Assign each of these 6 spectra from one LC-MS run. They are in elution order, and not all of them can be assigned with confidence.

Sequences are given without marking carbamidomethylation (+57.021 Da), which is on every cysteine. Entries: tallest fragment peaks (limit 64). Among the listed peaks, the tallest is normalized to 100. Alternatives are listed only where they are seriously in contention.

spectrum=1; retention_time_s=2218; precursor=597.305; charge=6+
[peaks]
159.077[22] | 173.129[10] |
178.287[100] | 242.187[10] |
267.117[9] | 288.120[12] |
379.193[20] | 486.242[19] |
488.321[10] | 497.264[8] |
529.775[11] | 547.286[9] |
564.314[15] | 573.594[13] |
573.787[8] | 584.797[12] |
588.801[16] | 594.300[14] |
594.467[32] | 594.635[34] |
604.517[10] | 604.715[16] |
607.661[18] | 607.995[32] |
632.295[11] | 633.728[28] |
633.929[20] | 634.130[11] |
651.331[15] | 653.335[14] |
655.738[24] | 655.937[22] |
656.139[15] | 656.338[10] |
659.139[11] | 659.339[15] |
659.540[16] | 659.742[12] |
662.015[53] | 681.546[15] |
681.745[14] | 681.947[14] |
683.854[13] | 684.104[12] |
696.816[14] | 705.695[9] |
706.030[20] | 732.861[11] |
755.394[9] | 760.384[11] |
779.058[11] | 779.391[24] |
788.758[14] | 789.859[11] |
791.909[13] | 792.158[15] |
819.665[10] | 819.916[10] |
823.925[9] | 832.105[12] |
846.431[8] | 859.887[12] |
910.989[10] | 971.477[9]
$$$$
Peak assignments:
- b2, 159.077
- b3, 288.120
- y6++, 379.193
- y8++, 486.242
- precursor-H2O^6, 594.300
- precursor-NH3^6, 594.467
- precursor-NH3^6 isotope, 594.635
- y15+++, 607.661
- y15+++ isotope, 607.995
- b12++, 651.331
- y16+++, 662.015
- y17+++, 705.695
- y17+++ isotope, 706.030
- b13++, 732.861
- y19+++, 779.058
- y19+++ isotope, 779.391
- y15++, 910.989
- y8, 971.477
Leading candidate: TGEQFERPVTVGYMYMLKLNHLVDDKMHAR, 90%
Mods: none; Matched intensity: 35%; Cleavages seen: 9 of 29; Taxon: Escherichia coli

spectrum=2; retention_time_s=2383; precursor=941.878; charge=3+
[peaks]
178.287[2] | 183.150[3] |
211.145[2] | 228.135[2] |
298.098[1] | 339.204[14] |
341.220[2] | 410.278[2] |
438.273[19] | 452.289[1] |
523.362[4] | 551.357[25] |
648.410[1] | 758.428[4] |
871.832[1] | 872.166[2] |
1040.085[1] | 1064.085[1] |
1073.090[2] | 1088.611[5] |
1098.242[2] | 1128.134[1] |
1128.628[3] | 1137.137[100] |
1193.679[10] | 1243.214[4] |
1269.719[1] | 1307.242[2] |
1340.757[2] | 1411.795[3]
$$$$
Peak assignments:
- a2, 183.150
- b2, 211.145
- QV internal, 228.135
- b3, 339.204
- IQV internal, 341.220
- a4, 410.278
- b4, 438.273
- a5, 523.362
- b5, 551.357
- b6, 648.410
- y25+++, 871.832
- y25+++ isotope, 872.166
- y20++, 1040.085
- y21++, 1088.611
- y22-H2O++, 1128.134
- y22-NH3++, 1128.628
- y22++, 1137.137
- y23++, 1193.679
- y24++, 1243.214
- y12, 1269.719
- y25++, 1307.242
- y13, 1340.757
- y14, 1411.795
Leading candidate: PIQVLPPQLANQIAAGEVVERPASVVK, 90%
Mods: none; Matched intensity: 94%; Cleavages seen: 9 of 26; Taxon: Escherichia coli

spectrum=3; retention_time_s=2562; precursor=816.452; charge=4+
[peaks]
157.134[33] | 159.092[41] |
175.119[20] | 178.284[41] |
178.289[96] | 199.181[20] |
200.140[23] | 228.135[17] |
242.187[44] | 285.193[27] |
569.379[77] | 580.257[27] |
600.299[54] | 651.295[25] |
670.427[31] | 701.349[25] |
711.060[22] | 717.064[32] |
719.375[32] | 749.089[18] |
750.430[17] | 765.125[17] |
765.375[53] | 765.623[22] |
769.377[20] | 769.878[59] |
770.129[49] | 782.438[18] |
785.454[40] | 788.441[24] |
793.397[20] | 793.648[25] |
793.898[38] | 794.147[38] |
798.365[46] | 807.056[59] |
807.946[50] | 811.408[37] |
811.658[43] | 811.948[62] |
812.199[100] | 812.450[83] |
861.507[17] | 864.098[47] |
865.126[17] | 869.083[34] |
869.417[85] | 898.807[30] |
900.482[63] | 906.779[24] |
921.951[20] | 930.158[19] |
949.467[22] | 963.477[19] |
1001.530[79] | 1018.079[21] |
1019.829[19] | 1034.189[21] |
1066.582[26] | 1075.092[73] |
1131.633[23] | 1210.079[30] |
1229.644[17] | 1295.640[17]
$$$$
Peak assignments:
- y1, 175.119
- a2, 200.140
- b2, 228.135
- y5++, 285.193
- y5, 569.379
- y6, 670.427
- b20+++, 717.064
- y7, 785.454
- b22+++, 788.441
- precursor-H2O++++, 811.948
- precursor-NH3++++, 812.199
- precursor-NH3++++ isotope, 812.450
- b24+++, 865.126
- b25+++, 898.807
- y8, 900.482
- y9, 1001.530
- b20-NH3++, 1066.582
- b20++, 1075.092
- b21++, 1131.633
- y11, 1229.644
Leading candidate: QVDLIIHGGYLGQKPTTVIDLTDDTPVVVR, 90%
Mods: none; Matched intensity: 37%; Cleavages seen: 9 of 29; Taxon: Escherichia coli

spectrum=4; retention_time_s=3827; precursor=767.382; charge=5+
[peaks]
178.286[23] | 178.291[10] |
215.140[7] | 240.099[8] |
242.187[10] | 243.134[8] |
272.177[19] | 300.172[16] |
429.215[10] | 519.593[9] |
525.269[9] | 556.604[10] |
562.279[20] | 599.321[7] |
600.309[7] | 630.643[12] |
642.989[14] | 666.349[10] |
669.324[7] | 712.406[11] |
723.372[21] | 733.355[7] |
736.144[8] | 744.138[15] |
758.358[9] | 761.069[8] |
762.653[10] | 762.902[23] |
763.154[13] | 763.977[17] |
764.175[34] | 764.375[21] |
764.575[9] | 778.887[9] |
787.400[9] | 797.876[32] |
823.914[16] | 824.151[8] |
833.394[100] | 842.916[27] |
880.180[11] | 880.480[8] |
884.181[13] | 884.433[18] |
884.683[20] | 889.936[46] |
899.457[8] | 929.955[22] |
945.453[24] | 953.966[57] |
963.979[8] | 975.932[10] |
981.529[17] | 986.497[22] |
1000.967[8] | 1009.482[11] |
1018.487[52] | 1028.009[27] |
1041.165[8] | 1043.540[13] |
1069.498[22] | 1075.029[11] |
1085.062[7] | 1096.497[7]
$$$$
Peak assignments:
- LT internal, 215.140
- LK internal, 242.187
- LE internal, 243.134
- a2, 272.177
- b2, 300.172
- b3, 429.215
- b5, 599.321
- y10++, 669.324
- b6, 712.406
- y11++, 733.355
- precursor-NH3^5, 763.977
- precursor-NH3^5 isotope, 764.175
- precursor-NH3^5 2nd isotope, 764.375
- precursor-NH3^5 3rd isotope, 764.575
- b13++, 778.887
- y12++, 797.876
- y13++, 833.394
- b14++, 842.916
- y14++, 889.936
- b15++, 899.457
- y15-NH3++, 945.453
- y15++, 953.966
- b16++, 963.979
- y16-H2O++, 1009.482
- y16++, 1018.487
- b17++, 1028.009
- y25+++, 1041.165
- y17++, 1075.029
Leading candidate: WLELGLTDEEKQNQLEQLAEQYDELKHEFEK, 90%
Mods: none; Matched intensity: 56%; Cleavages seen: 13 of 30; Taxon: Escherichia coli

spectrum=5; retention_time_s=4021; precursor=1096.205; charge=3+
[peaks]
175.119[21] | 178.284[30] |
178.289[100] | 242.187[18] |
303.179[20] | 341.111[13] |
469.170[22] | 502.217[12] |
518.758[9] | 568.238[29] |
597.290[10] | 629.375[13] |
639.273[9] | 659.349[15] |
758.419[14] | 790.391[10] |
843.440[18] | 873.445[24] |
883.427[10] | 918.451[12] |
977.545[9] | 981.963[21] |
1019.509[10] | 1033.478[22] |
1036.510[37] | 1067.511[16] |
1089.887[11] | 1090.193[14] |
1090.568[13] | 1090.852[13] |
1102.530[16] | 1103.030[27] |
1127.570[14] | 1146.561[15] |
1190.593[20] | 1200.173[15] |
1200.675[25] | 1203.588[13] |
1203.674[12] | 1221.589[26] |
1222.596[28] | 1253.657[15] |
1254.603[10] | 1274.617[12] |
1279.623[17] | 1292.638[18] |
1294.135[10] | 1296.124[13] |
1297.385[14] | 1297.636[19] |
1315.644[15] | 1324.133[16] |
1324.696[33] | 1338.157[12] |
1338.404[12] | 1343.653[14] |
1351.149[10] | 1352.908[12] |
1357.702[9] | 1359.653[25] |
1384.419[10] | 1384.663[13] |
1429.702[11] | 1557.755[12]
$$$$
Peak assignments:
- y1, 175.119
- y6, 659.349
- y7, 790.391
- y8, 918.451
- b9, 977.545
- y17++, 981.963
- y9, 1033.478
- precursor-H2O+++, 1090.193
- b20++, 1127.570
- y10, 1146.561
- b11, 1253.657
- y11, 1274.617
- b12, 1324.696
Leading candidate: NLGIETHVIEFAPMLM[Oxidation]AEQLDQMGGEQLR, 55%; else NLGIETHVIEFAPM[Oxidation]LMAEQLDQMGGEQLR, 35%
The site of the modification is ambiguous.
Taxon: Escherichia coli

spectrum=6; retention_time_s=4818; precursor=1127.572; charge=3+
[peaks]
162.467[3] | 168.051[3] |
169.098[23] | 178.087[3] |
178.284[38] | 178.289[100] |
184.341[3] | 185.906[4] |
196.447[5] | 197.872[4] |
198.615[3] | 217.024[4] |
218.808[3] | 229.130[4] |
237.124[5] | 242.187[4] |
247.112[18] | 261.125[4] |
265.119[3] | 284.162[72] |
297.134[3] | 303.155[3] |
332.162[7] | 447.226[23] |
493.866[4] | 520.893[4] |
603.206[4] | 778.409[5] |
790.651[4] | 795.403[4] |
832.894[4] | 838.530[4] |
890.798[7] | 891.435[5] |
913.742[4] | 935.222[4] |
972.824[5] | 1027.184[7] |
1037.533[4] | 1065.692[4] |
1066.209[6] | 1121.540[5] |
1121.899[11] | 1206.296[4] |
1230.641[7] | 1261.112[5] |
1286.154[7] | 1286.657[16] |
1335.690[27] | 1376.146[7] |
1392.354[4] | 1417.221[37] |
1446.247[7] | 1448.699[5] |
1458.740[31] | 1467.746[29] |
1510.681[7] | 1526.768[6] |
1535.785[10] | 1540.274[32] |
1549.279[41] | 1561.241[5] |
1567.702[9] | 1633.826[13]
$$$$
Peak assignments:
- y2-H2O, 169.098
- YT-CO internal, 237.124
- YP internal, 261.125
- YT internal, 265.119
- y3, 284.162
- YPA internal, 332.162
- y4, 447.226
- b7, 795.403
- b9, 1037.533
- precursor-NH3+++, 1121.899
- b23++, 1286.154
- b23++ isotope, 1286.657
- b24++, 1335.690
- b25++, 1417.221
- b26-H2O++, 1458.740
- b26++, 1467.746
- y27++, 1526.768
- b27-H2O++, 1540.274
- b27++, 1549.279
Leading candidate: TNIESLHLELSEDVLAEIEAVHQVYTYPAP, 90%
Mods: none; Matched intensity: 52%; Cleavages seen: 8 of 29; Taxon: Escherichia coli

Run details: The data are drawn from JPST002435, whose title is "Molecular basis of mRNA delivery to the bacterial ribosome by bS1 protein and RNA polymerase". The biological material was derived from Escherichia coli. Recorded for this sample: fraction: peptide SEC fraction 6. The digestion used trypsin. Spectra from Orbitrap Fusion Lumos, fragmentation method HCD.